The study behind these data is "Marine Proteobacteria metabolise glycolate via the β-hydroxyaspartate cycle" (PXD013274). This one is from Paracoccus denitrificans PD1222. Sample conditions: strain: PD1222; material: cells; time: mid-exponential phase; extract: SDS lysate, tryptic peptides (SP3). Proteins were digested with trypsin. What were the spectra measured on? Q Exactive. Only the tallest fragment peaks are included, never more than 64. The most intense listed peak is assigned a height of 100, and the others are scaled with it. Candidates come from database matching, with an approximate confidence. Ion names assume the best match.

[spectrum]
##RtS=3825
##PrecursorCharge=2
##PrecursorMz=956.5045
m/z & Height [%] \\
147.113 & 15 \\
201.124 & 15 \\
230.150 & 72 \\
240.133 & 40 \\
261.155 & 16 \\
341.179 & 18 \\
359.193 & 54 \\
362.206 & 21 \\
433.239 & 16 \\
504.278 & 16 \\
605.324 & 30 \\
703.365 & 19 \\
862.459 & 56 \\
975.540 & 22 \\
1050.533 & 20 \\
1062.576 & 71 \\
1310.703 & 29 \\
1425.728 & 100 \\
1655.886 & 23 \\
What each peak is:
147.113,y1 +K
261.155,y2 +N
362.206,y3 +T
433.239,y4 +A
504.278,y5 +A
605.324,y6 +T
862.459,y9 +SGI
975.540,y10 +L
1062.576,y11 +S
1310.703,y13 +TF
1425.728,y14 +D
359.193,b4
703.365,b7 +KDT
1050.533,b10 +FSL
240.133,b3-H2O
341.179,b4-H2O
230.150,a3
201.124,int(TV)
Sequence: GTVTKDTFSLSGITAATNK
ID confidence: near certain, 99%
Other possibilities: none in contention
Modifications: none
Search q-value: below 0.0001
From protein: Invasion associated locus B family protein (Pden_2504, A1B4Z7)
Protein positions: 151-169
Precursor neutral mass: 1910.994 Da
Order not shown by the fragments: G1-T4, S11-I13